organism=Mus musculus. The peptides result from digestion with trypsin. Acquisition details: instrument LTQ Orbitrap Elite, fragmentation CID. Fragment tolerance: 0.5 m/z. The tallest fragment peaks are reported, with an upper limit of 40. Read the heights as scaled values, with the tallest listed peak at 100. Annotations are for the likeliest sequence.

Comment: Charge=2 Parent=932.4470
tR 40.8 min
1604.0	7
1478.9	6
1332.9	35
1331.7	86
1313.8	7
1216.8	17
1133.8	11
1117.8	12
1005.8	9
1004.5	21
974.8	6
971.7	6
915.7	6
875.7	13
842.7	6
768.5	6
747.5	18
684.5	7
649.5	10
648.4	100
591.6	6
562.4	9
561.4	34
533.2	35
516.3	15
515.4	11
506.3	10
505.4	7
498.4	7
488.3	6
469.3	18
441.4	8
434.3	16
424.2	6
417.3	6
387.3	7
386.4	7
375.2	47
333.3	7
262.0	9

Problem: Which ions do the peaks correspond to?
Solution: 262.0 [y2 +SR] | 375.2 [y3 +L] | 561.4 [y4 +W] | 648.4 [y5 +S] | 747.5 [y6 +V] | 875.7 [y7 +Q] | 1004.5 [y8 +E] | 1133.8 [y9 +E] | 1331.7 [y11 +PT] | 1478.9 [y12 +M[+15.9949]] | 386.4 [b4] | 533.2 [b5 +M[+15.9949]] | 1117.8 [b10] | 1313.8 [y11-H2O] | 515.4 [b5-H2O] | 516.3 [b5-NH3] | 842.7 [b8-H2O] | 505.4 [a5] | 1216.8 [b11 or y10-H2O] | 562.4 [y4 isotope] | 649.5 [y5 isotope] | 1332.9 [y11 isotope]

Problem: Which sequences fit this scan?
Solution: VTGQM[+15.9949]PTEEQVSWLSR
Assignment confidence: high, 99%

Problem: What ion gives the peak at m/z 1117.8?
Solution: The ion b10 accounts for m/z 1117.8: the first 10 residues (VTGQMPTEEQ), charge 1+.

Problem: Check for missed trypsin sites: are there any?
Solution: Missed cleavages: none.